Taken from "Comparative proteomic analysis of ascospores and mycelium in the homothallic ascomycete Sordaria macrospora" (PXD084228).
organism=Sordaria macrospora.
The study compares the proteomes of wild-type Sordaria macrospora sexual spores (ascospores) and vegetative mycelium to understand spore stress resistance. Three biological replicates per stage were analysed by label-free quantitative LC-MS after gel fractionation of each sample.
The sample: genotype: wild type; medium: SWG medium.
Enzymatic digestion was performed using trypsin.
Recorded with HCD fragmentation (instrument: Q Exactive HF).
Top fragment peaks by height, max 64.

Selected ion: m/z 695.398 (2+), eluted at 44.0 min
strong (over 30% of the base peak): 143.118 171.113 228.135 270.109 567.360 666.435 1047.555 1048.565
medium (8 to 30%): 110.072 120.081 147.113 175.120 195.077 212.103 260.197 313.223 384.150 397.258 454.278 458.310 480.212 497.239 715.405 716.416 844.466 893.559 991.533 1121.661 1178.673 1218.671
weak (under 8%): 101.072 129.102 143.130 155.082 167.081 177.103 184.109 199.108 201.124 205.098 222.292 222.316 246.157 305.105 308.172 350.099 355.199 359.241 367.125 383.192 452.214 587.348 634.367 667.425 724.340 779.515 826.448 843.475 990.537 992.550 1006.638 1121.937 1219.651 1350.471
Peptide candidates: {"NPGDINIVLGHLK": 0.99}
Mods: none
Molecular formula: C62H104N18O18
Calculated monoisotopic mass: 1388.7776 Da
Intensity explained: 36%
Backbone bonds with an ion: 11 of 12
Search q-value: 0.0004
Source protein: Elongation factor 3 (SMACR_03040, A0A8S8ZNZ7)
Protein positions: 339-351
Precursor neutral mass: 1388.781 Da
Residues the ladder does not order: N1-P2
Fragment annotation:
* 110.072 = Imm-H
* 129.102 = y1-18
* 147.113 = y1
* 184.109 = a2
* 195.077 = b2-17
* 212.103 = b2
* 260.197 = y2
* 270.109 = PGD internal
* 308.172 = LGH internal
* 367.125 = b4-17
* 383.192 = PGDI internal
* 384.150 = b4
* 397.258 = y3
* 454.278 = y4
* 480.212 = b5-17
* 497.239 = b5
* 567.360 = y5
* 666.435 = y6
* 779.515 = y7
* 893.559 = y8
* 1006.638 = y9
* 1121.661 = y10
* 1178.673 = y11